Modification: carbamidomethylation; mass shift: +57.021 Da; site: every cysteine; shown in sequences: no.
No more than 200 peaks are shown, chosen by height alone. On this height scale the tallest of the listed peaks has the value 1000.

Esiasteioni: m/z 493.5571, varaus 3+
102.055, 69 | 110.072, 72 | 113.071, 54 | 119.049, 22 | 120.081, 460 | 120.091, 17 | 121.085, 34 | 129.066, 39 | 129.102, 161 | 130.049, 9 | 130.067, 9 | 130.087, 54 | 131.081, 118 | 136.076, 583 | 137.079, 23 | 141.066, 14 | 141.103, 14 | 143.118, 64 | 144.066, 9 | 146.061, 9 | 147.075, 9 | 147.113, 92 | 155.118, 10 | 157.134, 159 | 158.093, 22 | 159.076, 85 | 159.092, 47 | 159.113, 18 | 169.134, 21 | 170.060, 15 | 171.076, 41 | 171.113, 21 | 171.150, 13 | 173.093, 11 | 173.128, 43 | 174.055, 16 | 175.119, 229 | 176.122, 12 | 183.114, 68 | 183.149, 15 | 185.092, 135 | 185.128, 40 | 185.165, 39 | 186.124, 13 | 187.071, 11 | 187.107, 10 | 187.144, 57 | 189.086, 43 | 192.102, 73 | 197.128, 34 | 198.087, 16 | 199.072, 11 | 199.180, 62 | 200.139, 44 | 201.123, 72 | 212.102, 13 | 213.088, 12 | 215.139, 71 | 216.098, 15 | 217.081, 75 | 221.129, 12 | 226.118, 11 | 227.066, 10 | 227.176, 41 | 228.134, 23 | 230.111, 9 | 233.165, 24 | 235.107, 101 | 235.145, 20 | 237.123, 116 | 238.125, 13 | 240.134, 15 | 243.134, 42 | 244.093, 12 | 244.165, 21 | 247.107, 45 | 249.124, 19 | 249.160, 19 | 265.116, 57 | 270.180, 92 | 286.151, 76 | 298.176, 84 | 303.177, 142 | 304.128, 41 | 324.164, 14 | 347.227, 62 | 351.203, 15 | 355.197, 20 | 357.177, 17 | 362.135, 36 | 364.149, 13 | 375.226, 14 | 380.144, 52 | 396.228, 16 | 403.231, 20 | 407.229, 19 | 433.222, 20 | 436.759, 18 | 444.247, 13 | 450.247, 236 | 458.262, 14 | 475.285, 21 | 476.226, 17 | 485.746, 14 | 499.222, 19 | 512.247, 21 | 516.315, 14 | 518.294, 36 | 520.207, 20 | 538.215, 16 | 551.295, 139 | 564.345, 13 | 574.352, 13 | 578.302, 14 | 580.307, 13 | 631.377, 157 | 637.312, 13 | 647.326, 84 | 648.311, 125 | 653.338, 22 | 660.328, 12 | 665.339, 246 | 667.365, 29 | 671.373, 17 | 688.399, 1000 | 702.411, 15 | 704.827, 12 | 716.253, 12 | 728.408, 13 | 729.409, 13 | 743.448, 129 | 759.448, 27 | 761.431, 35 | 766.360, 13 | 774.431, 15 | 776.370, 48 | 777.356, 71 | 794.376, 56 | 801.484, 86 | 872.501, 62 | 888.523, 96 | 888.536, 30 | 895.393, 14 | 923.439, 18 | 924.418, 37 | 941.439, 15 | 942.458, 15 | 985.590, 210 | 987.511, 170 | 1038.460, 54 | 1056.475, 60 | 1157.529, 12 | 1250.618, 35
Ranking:
1) GTYTDFENTFQR | confident, 99%
Modified residues: none; Mass error: +1.4 ppm; Cleavages seen: 10 of 11; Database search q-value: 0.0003; Protein: Fatty acid synthase subunit beta (SMACR_00840, A0A8S8ZKQ6); Protein positions: 1438-1449; Stretches of unproven order: G1-T2
Annotation: 175.12 = y1, 303.18 = y2, 450.25 = y3, 551.30 = y4, 665.34 = y5, 794.38 = y6, 941.44 = y7, 1056.48 = y8, 1157.53 = y9, 159.08 = b2, 538.22 = b5, 158.09 = y1-NH3, 286.15 = y2-NH3, 433.22 = y3-NH3, 647.33 = y5-H2O, 648.31 = y5-NH3, 324.16 = y5-H2O^2+, 776.37 = y6-H2O, 777.36 = y6-NH3, 923.44 = y7-H2O, 924.42 = y7-NH3, 1038.46 = y8-H2O, 141.07 = b2-H2O, 304.13 = b3-H2O, 520.21 = b5-H2O, 131.08 = a2, 362.14 = int(YTD-H2O), 364.15 = int(TDF), 380.14 = int(YTD), 102.06 = immonium E, 120.08 = immonium F, 136.08 = immonium Y, 121.09 = immonium F 13C, 137.08 = immonium Y 13C, 176.12 = y1 13C

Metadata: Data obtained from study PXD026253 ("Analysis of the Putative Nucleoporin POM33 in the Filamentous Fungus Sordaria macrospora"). Organism of origin: Sordaria macrospora. The sample: material: mycelium; medium: biomalt maize medium (BMM), liquid; time: 3 days growth; extract: anti-TagRFP-T pulldown, in-gel tryptic digest. Protease used: trypsin. Recorded on Q Exactive HF. The software merged each recognised isotope cluster into one peak at charge 1.